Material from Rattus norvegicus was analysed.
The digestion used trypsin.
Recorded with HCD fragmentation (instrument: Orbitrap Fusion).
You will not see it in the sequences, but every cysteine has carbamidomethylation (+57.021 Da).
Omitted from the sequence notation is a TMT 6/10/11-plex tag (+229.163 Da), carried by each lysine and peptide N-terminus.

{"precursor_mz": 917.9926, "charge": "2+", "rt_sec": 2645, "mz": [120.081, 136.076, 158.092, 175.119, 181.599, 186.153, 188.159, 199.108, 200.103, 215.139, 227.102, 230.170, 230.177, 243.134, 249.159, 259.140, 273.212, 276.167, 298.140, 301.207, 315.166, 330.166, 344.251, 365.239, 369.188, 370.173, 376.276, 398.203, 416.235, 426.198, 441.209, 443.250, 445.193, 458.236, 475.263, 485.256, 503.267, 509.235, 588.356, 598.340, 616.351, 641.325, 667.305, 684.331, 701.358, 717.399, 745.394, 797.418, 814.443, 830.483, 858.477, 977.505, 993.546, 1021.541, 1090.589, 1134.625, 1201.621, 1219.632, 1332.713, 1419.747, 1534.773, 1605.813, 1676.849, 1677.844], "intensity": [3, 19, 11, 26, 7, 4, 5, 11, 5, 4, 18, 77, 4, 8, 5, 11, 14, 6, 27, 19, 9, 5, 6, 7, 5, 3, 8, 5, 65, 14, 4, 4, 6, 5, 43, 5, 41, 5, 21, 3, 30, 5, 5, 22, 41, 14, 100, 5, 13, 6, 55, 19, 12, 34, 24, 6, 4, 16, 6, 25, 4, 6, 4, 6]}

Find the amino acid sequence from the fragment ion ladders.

Converting the precursor at m/z 917.9926 (2+) to neutral mass gives 1833.971 Da.

Here is the y series, read from the C-terminus and starting from water plus a proton (19.018):
y1 175.119: +156.101 = R
y2 276.167: +101.048 = T
y4 475.263: +199.096 = a gap that fits A + Q (order open)
y6 701.358: +226.095 = a gap that fits E + P (order open)
y7 814.443: +113.085 = L/I
y8 977.505: +163.062 = Y
y9 1090.589: +113.084 = L/I
y10 1219.632: +129.043 = E
y11 1332.713: +113.081 = L/I
y12 1419.747: +87.034 = S
y13 1534.773: +115.026 = D
Difference between MH+ and the last y ion: 300.20 = A with the terminal +229.16

b ladder from the N-terminus, baseline proton = 1.007:
b1 301.207: +300.200 = A with the terminal +229.16
b2 416.235: +115.028 = D
b3 503.267: +87.032 = S
b4 616.351: +113.084 = L/I
b5 745.394: +129.043 = E
b6 858.477: +113.083 = L/I
b7 1021.541: +163.064 = Y
b8 1134.625: +113.084 = L/I

Combined: ADSLELYL[226.095][199.096]TR. These steps give only the mass of each gap. L = Leu or Ile.

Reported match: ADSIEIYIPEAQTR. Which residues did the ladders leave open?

226.095 = PE (calculated 226.095)
199.096 = AQ (calculated 199.096)
Peptide mass: 1833.968 Da (calculated).

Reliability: very high, 99%
Marked peaks:
- y1, 175.119
- y2, 276.167
- y4, 475.263
- y6, 701.358
- y7, 814.443
- y8, 977.505
- y9, 1090.589
- y10, 1219.632
- y11, 1332.713
- y12, 1419.747
- y13, 1534.773
- b1, 301.207
- b2, 416.235
- b3, 503.267
- b4, 616.351
- b5, 745.394
- b6, 858.477
- b7, 1021.541
- b8, 1134.625
- y1-NH3, 158.092
- y2-NH3, 259.140
- y4-NH3, 458.236
- y6-NH3, 684.331
- y7-NH3, 797.418
- y10-H2O, 1201.621
- b3-H2O, 485.256
- b4-H2O, 598.340
- a1, 273.212
- a4, 588.356
- a5, 717.399
- a6, 830.483
- a7, 993.546
- int PE-CO, 199.108
- int AQ, 200.103
- int IE-CO, 215.139
- int PE, 227.102
- int IE, 243.134
- int PEA, 298.140
- int SIE, 330.166
- int PEAQ, 426.198
- int SIEI, 443.250
- int DSIE, 445.193
- imm(Y), 136.076
- cleaved tag, 230.170